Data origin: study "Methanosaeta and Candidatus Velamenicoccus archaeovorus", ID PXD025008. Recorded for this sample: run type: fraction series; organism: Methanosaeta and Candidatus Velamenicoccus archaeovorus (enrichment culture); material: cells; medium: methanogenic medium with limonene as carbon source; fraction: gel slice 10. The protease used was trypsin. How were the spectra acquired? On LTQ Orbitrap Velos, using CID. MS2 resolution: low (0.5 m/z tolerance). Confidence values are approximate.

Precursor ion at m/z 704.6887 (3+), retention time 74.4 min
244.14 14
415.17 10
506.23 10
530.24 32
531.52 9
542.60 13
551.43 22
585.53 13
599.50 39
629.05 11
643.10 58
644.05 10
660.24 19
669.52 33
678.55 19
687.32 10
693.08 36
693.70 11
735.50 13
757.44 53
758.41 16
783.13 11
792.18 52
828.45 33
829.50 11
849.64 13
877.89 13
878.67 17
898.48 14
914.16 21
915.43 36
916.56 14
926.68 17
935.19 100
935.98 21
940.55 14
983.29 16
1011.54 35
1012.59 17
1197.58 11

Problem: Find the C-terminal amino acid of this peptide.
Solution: Lysine (K)

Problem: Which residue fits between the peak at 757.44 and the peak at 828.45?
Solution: The gap is 71.01, which matches alanine (A), residue mass 71.04.

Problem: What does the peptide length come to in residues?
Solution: The peptide is 20 residues long.

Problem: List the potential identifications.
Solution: DLSHIIGGFAWSANLDGNPK (confident, 99%)

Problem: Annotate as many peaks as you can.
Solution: 244.14 = y2 | 415.17 = y4 | 506.23 = b10²⁺ | 530.24 = y5 | 551.43 = y10²⁺ | 599.50 = b11²⁺ | 643.10 = b12²⁺ | 660.24 = y12²⁺ | 669.52 = b13-H2O²⁺ | 678.55 = b13²⁺ | 735.50 = b14²⁺ | 757.44 = y7 | 758.41 = y7 13C | 783.13 = b15-H2O²⁺ | 792.18 = b15²⁺ | 828.45 = y8 | 829.50 = y8 13C | 849.64 = b16²⁺ | 877.89 = b17²⁺ | 915.43 = y9 | 916.56 = y9 13C | 935.19 = b18²⁺ | 940.55 = b9 | 983.29 = b19²⁺ | 1011.54 = b10 | 1012.59 = b10 13C | 1197.58 = b11

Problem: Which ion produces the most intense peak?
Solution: The annotation at m/z 935.19 is b18²⁺, which stands for the first 18 residues (DLSHIIGGFAWSANLDGN), charge 2+.

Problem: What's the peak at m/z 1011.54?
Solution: The signal at m/z 1011.54 corresponds to b10, namely the first 10 residues (DLSHIIGGFA), charge 1+.